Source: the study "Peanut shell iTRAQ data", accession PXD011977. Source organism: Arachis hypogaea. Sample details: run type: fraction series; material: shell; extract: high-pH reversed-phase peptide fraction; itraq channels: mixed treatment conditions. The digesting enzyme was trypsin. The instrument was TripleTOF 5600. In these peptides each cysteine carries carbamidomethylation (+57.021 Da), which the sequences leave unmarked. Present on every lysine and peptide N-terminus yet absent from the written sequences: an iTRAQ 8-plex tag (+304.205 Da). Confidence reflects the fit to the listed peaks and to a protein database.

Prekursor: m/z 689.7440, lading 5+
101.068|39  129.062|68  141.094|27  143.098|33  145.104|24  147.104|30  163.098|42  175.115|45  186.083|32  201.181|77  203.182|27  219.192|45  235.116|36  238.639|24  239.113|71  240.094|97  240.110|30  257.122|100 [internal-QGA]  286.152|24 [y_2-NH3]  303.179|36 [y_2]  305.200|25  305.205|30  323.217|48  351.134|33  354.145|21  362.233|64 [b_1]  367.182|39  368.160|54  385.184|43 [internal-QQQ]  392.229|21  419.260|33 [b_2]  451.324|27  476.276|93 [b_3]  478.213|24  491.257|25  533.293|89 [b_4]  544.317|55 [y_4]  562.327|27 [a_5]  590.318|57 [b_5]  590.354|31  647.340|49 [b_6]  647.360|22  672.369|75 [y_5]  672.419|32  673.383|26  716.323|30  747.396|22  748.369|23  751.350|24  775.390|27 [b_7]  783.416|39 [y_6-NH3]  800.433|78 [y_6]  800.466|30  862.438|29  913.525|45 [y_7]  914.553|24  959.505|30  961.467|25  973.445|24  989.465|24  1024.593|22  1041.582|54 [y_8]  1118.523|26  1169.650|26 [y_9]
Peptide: GGGGGGQQGANPHQQQQQQQQQLQQQIQR
Confidence: almost certain, 99%
Could also be: none close
Calculated monoisotopic mass: 3443.7058 Da
Backbone bonds with an ion: 14 of 28
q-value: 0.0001
Observed mass: 3443.684 Da